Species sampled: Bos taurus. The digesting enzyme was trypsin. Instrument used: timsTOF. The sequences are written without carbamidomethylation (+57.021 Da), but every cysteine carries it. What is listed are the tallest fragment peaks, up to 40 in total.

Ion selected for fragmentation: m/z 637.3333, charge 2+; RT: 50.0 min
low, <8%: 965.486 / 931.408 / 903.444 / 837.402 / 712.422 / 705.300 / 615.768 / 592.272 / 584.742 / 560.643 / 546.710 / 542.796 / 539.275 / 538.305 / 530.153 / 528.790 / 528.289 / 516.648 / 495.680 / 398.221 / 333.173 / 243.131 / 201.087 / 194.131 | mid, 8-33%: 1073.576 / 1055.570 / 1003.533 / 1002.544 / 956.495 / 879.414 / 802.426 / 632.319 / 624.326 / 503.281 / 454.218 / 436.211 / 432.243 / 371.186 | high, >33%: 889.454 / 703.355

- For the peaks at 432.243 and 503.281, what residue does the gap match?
  With a residue mass of 71.037, alanine (A) matches the gap of 71.038.

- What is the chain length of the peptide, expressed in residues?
  13 residues long.

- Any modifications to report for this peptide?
  Modifications to report: none.

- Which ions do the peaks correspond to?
  y9	889.454
y7	703.355
y8	802.426
y10	1002.544
y11	1073.576
y6	632.319
b5-H2O	454.218
y11-H2O	1055.570
y4	432.243
y5	503.281
b7-H2O	624.326
b2	201.087
y11-H2O 2+ isotope	528.790
y11-H2O 2+	528.289
y3	333.173

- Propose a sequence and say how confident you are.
  EAALSVAEAVADK (high, 99%)